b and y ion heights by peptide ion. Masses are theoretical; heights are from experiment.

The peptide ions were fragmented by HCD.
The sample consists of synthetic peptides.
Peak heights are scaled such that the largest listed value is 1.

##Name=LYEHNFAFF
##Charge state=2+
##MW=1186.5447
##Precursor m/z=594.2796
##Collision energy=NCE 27
m/e,rel_int,label
166.086,0.64,y1
277.155,0.02,b2
313.155,0.64,y2
402.687,0.05,b6++
438.206,0.06,b7++
543.256,0.03,b4
657.299,0.08,b5
804.367,0.21,b6
875.405,1.00,b7
911.405,0.04,y7
1022.473,0.47,b8
1074.468,0.03,y8

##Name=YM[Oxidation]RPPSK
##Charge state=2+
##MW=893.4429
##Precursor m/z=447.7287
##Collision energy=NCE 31
m/e,rel_int,label
147.113,1.00,y1
234.145,0.19,y2
366.197,0.22,y6++
374.676,0.19,b6++
428.250,0.57,y4
467.207,0.29,b3
584.352,0.88,y5
731.387,0.56,y6
748.345,0.24,b6

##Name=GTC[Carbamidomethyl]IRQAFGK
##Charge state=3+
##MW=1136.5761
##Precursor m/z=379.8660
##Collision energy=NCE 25
m/e,rel_int,label
147.113,0.07,y1
159.076,0.10,b2
176.105,0.01,y3++
204.134,0.11,y2
294.650,0.01,b5++
319.107,0.01,b3
351.203,0.06,y3
353.703,0.11,y6++
358.679,0.01,b6++
394.198,0.01,b7++
410.245,0.30,y7++
422.240,0.03,y4
490.261,1.00,y8++
496.243,0.03,b9++
540.785,0.03,y9++
550.298,0.01,y5
588.292,0.01,b5
706.399,0.02,y6
716.351,0.01,b6
787.388,0.01,b7
819.484,0.01,y7

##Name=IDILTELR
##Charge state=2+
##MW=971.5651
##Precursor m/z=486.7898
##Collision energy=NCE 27
m/e,rel_int,label
175.119,0.05,y1
229.118,0.58,b2
259.650,0.01,y4++
288.203,0.16,y2
316.192,0.01,y5++
342.202,0.35,b3
372.734,0.05,y6++
417.246,0.11,y3
455.286,0.03,b4
518.293,0.95,y4
556.334,0.01,b5
631.377,1.00,y5
685.377,0.01,b6
744.461,0.83,y6
859.488,0.67,y7